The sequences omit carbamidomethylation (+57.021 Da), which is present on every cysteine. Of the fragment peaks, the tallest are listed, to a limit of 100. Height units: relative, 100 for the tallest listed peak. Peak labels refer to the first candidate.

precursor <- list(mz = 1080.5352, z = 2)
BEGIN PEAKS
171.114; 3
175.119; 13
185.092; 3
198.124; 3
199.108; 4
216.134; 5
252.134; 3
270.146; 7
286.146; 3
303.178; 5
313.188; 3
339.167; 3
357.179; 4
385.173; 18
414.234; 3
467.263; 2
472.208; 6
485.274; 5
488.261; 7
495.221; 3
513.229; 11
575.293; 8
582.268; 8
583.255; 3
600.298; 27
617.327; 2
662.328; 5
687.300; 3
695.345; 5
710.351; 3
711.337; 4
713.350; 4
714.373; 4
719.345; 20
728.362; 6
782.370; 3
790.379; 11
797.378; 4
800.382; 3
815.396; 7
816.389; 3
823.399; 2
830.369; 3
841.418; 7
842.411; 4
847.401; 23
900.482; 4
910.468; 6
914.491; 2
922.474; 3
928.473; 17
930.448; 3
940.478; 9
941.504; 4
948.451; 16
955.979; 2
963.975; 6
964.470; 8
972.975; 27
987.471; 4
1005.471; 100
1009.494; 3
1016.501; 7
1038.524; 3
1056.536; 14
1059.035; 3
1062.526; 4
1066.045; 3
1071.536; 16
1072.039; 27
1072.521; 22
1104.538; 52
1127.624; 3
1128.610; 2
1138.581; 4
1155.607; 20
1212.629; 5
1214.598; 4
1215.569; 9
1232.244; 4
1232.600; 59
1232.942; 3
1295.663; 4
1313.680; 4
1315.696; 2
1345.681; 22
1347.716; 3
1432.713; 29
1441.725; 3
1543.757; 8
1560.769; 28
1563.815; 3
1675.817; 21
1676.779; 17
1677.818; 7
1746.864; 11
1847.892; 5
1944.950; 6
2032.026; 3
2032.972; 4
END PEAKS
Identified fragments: y1 +R (175.119), y2 +Q (303.178), y4 +GQ (488.261), y5 +S (575.293), y6 +S (662.328), y7 +G (719.345), y8 +A (790.379), y9 +G (847.401), y10 +T (948.451), y11 +G (1005.471), y12 +V (1104.538), y13 +Q (1232.600), y14 +I (1345.681), y15 +S (1432.713), y16 +Q (1560.769), y17 +D (1675.817), y18 +A (1746.864), y19 +T (1847.892), y20 +P (1944.950), y20²⁺ (972.975), y21²⁺ +S (1016.501), b2 +KS (216.134), b3 +P (313.188), b4 +T (414.234), b5 +A (485.274), b6 +D (600.298), b7 +Q (728.362), b8 +S (815.396), b9 +I (928.473), b10 +Q (1056.536), b11 +V (1155.607), b12 +G (1212.629), b13 +T (1313.680), b15 +GA (1441.725), y2-NH3 (286.146), y9-NH3 (830.369), y10-H2O (930.448), y11-H2O (987.471), y13-H2O (1214.598), y13-NH3 (1215.569), y16-NH3 (1543.757), y20-H2O²⁺ (963.975), y20-NH3²⁺ (964.470), b2-H2O (198.124), b2-NH3 (199.108), b5-H2O (467.263), b7-H2O (710.351), b7-NH3 (711.337), b8-H2O (797.378), b9-H2O (910.468), b10-H2O (1038.524), b11-NH3 (1138.581), b13-H2O (1295.663), a9 (900.482), prec-H2O²⁺ (1071.536), prec-NH3²⁺ (1072.039), SP internal (185.092), PTA-H2O internal (252.134), PTA internal (270.146), SPTA internal (357.179), PTAD internal (385.173), PTADQ internal (513.229)
Leading candidate: KSPTADQSIQVGTGAGSSGQQR (0.99)
Mods: none
Molecular formula: C86H146N30O35
Theoretical neutral mass: 2159.0567 Da
Error: -0.4 ppm
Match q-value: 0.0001
Precursor neutral mass: 2159.056 Da
Order taken from the database: G19-Q20

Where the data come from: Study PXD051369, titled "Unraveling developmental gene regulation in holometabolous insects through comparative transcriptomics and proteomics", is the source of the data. Sample organism: Bombyx mori. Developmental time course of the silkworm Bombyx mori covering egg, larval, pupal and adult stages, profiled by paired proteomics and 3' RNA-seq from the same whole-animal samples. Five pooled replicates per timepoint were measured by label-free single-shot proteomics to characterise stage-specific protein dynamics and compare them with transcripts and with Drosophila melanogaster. Recorded for this sample: material: whole animal; time: egg, freshly laid (white); stage: egg. The protease here was trypsin. Fragment spectra were generated by HCD and measured on Orbitrap Exploris 480.